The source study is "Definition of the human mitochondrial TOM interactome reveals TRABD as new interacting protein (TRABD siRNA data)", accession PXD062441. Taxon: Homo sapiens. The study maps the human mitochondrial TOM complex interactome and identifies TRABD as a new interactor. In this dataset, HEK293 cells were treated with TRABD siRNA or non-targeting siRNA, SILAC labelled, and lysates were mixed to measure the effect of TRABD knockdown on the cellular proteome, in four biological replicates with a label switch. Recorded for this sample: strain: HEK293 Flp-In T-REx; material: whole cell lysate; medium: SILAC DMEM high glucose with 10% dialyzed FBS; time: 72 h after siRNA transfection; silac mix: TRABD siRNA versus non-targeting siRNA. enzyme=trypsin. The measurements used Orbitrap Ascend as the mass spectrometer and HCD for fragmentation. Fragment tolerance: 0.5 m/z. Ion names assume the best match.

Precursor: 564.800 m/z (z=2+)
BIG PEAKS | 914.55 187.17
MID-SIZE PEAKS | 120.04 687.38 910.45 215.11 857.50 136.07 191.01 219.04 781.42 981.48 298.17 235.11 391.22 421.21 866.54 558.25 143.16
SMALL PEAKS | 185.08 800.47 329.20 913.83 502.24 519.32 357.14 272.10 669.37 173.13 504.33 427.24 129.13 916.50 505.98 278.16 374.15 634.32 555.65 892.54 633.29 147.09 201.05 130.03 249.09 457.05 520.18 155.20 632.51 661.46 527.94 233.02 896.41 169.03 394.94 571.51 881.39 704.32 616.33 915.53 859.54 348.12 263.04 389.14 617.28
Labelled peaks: 185.08 y1; 187.17 a2; 215.11 b2; 272.10 b3; 298.17 y2; 329.20 b4; 427.24 y3; 558.25 y4; 669.37 y5-H2O; 687.38 y5; 800.47 y6; 857.50 y7; 896.41 y8-H2O; 914.55 y8; 915.53 y8 13C; 916.50 a9
Leading candidate: TLGGLEMELR(+10.01), very high, 99%
Mods: a heavy SILAC label on R10; Formula: C41[13C]6H83N9[15N]4O16S; Calculated monoisotopic mass: 1127.5884 Da; Cleavages seen: 8 of 9; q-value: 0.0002; Source protein: Hypoxia up-regulated protein 1 (HYOU1, Q9Y4L1); Protein positions: 269-278; Taxon: Homo sapiens; Neutral mass: 1127.585 Da; Order not fixed by the main ion series: T1-L2